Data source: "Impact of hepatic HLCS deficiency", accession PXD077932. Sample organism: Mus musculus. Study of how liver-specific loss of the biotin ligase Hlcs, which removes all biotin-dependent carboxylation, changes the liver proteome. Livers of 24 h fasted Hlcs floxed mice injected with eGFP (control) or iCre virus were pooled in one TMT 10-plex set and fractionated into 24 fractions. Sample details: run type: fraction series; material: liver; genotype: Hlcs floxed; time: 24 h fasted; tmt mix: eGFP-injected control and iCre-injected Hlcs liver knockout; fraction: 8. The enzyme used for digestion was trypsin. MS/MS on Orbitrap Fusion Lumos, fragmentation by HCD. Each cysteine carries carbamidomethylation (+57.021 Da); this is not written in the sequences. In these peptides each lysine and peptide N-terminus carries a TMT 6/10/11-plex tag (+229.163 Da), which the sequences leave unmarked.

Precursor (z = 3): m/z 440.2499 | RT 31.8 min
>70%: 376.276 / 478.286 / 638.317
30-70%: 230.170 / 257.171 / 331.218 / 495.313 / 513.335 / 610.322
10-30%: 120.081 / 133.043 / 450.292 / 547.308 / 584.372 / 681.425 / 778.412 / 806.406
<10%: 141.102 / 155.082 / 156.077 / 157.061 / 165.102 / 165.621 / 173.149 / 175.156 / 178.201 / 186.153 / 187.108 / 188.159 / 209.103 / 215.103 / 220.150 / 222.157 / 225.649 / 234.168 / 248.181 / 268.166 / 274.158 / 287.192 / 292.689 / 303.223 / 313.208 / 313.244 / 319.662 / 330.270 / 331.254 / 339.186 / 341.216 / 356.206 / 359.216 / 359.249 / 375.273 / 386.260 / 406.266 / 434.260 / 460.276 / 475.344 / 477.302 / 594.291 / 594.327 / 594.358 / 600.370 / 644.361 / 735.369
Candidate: TFCPAHK
How sure: 99%
From protein: Fatty acid synthase (Fasn, P19096)
Order not fixed by the main ion series: none
Annotated peaks: 120.081 [immonium F] | 133.043 [immonium C(cam)] | 209.103 [int. AH] | 230.170 [whole tag] | 257.171 [y2++] | 292.689 [y3++] | 303.223 [a1] | 331.218 [b1] | 341.216 [y4++] | 359.249 [y1-NH3] | 376.276 [y1] | 450.292 [a2] | 460.276 [b2-H2O] | 478.286 [b2] | 513.335 [y2] | 584.372 [y3] | 610.322 [a3] | 638.317 [b3] | 681.425 [y4] | 735.369 [b4] | 778.412 [a5] | 806.406 [b5]